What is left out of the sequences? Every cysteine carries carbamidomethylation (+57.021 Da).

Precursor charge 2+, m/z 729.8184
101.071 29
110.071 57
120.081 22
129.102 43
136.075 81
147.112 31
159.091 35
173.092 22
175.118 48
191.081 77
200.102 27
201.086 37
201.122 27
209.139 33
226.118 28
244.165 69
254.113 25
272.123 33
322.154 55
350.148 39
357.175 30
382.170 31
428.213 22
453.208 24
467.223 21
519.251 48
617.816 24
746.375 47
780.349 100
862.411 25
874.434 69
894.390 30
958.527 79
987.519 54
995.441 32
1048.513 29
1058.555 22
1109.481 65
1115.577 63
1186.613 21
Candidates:
#1 YWNTNPTDEYR: firm, 99%
Modified residues: none | Elemental formula: C65H87N17O22 | Calculated monoisotopic mass: 1457.6212 Da | Mass error: +0.7 ppm | Explained intensity: 31% | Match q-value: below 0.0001 | Source protein: GTPase IMAP family member 7-like (LOC115589571, A0A671UN62) | Residues: 169-179 | Taxon: Sparus aurata
Labelled peaks: 136.08 [immonium Y], 159.09 [immonium W], 175.12 [y1], 322.15 [a2], 350.15 [b2], 467.22 [y3], 780.35 [y6], 894.39 [y7], 995.44 [y8], 1109.48 [y9]
Likely interfering peptide: EAAAGALQNITAGDR (2+), giving 201.09 [b2], 272.12 [b3], 519.25 [y5], 746.38 [y7], 874.43 [y8], 987.52 [y9], 1058.56 [y10], 1115.58 [y11], 1186.61 [y12]

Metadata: Sampled organism(s): Sparus aurata. Experimental condition: material: skin mucus; treatment: hypoxia. The digest was prepared with trypsin. Tandem mass spectra were obtained on Q Exactive.